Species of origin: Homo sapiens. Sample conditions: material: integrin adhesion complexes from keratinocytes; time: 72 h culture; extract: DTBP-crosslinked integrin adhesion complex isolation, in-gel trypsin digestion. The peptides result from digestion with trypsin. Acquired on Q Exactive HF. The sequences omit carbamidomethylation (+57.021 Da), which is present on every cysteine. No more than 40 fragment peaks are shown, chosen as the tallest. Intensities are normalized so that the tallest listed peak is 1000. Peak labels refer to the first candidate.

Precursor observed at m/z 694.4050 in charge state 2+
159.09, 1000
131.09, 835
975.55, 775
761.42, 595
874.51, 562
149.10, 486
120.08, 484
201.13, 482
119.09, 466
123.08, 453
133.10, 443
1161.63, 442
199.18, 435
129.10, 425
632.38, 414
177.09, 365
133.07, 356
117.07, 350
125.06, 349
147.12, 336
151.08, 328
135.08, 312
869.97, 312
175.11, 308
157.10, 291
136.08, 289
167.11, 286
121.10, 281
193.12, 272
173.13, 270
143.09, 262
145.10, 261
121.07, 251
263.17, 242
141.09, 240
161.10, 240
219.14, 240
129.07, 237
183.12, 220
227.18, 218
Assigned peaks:
* 632.38 = y6
* 761.42 = y7 +E
* 874.51 = y8 +L
* 975.55 = y9 +T
* 1161.63 = y10 +W
* 227.18 = b2 +LL
* 199.18 = a2
* 159.09 = Imm-W
Leading candidate: LLWTLESLVTGR, probability 0.90
Chemical formula: C64H106N16O18
Calculated mass: 1386.7871 Da
Mass error: +6.0 ppm
Share of listed intensity explained: 29%
Bond coverage: 5 of 11
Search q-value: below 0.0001
Protein's organism: Homo sapiens
Residues the ladder does not order: S7-R12